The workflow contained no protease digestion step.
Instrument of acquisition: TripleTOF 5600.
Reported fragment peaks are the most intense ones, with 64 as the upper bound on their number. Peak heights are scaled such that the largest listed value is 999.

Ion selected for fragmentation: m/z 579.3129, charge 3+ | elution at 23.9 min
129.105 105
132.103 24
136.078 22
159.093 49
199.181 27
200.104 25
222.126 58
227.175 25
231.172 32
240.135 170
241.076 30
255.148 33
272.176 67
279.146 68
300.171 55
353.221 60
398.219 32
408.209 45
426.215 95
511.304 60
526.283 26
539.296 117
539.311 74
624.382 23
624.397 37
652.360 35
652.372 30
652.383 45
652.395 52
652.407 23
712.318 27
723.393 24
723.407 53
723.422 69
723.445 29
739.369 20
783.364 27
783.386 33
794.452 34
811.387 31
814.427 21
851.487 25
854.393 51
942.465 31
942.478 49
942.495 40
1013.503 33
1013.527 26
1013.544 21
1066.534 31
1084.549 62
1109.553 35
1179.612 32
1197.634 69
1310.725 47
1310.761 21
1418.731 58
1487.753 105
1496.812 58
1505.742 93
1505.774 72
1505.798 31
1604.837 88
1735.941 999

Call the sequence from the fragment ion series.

Precursor (3+) at m/z 579.3129: neutral mass 1734.917 Da.

y ladder, read from the C-terminal end, beginning with water plus a proton (19.018):
y1 132.103: +113.085 = L/I
y2 231.172: +99.069 = V
y 814.427: +583.255 = an unassigned stretch
y 942.478: +128.051 = a gap that may be Q, or A + G (this step gives no order)
y 1013.527: +71.049 = A
y 1084.549: +71.022 = A
y 1197.634: +113.085 = L/I
y 1310.725: +113.091 = L/I
y 1496.812: +186.087 = W
Gap from the last y ion to MH+: 239.11 = an unassigned stretch

In the b series, reading runs from the N-terminus and begins at a proton (1.007):
b 240.135: +239.128 = an unassigned stretch
b 426.215: +186.080 = W
b 539.296: +113.081 = L/I
b 652.383: +113.087 = L/I
b 723.422: +71.039 = A
b 794.452: +71.030 = A
b 851.487: +57.035 = G
b 1418.731: +567.244 = an unassigned stretch
b 1505.774: +87.043 = S
b 1604.837: +99.063 = V
Between the last b ion and the whole peptide (MH+ - H2O): 113.08 = L/I

b 851.487 plus y 814.427 differs from the neutral mass plus two protons by 71.02 = A
b 1418.731 plus y 814.427 differs from the neutral mass plus two protons by 496.23 = an unassigned stretch

Putting the steps together: [gap 239.128]WLLAAGA[gap 496.23]SVL. This is not a full sequence. L stands for leucine or isoleucine, which have the same mass.

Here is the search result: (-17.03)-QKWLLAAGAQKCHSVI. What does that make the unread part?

(-17.03)-QK weighs 239.127, for the gap of 239.128.
QKCH weighs 496.222, for the gap of 496.23.
Its calculated mass is 1734.924 Da, and the precursor gives 1734.917.

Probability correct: 99%
What each peak is: {"y1": 132.103, "W immonium": 159.093, "internal AAG": 200.104, "b2-18": 222.126, "y2": 231.172, "b2": 240.135, "a3": 398.219, "b3-18": 408.209, "b3": 426.215, "a4": 511.304, "b4": 539.296, "b5": 652.383, "b6": 723.422, "b7": 794.452, "y7": 814.427, "b8": 851.487, "y9": 942.478, "y10": 1013.527, "y11-18": 1066.534, "y11": 1084.549, "y12-18": 1179.612, "y12": 1197.634, "y13": 1310.725, "b13": 1418.731, "b14-18": 1487.753, "y14": 1496.812, "b14": 1505.774, "b15": 1604.837, "precursor": 1735.941}